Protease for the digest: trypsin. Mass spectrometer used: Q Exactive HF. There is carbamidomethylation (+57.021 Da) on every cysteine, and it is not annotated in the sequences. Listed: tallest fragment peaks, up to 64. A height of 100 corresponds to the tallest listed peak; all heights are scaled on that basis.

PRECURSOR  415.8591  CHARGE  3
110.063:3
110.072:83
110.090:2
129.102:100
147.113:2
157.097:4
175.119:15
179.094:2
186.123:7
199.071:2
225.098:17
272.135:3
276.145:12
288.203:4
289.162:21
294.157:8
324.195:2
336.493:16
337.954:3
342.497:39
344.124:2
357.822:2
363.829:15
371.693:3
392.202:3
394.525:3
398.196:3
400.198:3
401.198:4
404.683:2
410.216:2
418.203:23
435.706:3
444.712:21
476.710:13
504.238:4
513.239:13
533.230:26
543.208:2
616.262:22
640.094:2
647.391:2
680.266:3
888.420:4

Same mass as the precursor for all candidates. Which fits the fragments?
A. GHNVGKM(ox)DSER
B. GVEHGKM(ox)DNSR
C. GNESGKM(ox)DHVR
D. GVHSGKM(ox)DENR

Final answer: D, GVHSGKM(ox)DENR.

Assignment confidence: 99%
Fragment annotation: 175.12 is y1 | 289.16 is y2 | 418.20 is y3 | 533.23 is y4 | 680.27 is y5 | 404.68 is y6++ | 476.71 is y8++ | 363.83 is y9+++ | 157.10 is b2 | 294.16 is b3 | 272.14 is y2-NH3 | 400.20 is y3-H2O | 888.42 is y8-CH4SO | 444.71 is y8-CH4SO++ | 276.15 is b3-H2O | 129.10 is a2 | 394.53 is p-CH4SO+++ | 186.12 is int(GK) | 225.10 is int(HS) | 410.22 is int(HSGK) | 110.07 is immonium H